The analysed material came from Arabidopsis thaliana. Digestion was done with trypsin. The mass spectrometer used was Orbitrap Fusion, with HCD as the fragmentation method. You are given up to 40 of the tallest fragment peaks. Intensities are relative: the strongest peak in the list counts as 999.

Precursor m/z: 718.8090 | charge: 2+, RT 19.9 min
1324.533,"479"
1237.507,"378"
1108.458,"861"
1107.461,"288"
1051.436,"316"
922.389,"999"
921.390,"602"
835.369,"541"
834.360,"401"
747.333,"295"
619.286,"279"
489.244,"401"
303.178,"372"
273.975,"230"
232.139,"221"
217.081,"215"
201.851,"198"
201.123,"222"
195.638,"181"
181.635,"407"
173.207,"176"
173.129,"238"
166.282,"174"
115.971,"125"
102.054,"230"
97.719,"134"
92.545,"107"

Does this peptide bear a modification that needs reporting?
No modifications to list.

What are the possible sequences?
ISEGESSEEADAGR [almost certain, 99%]

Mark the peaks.
102.05	E immonium
173.13	a(2)
201.12	b(2)
232.14	y(2)
303.18	y(3)
489.24	y(5)
747.33	y(7)
834.36	y(8)
921.39	y(9)
1107.46	y(11)

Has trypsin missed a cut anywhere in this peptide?
None were missed.